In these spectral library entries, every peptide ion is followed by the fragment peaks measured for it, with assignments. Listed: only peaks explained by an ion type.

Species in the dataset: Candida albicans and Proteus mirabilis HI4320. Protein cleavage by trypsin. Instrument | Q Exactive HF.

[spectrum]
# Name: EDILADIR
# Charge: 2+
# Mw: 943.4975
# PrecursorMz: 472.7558
| m/e | INTENSITY | Annotation |
| ----- | ----- | ----- |
| 175.119 | 54 | y1 |
| 245.073 | 18 | b2 |
| 288.202 | 100 | y2 |
| 587.352 | 22 | y5 |
Posterior probability: 98%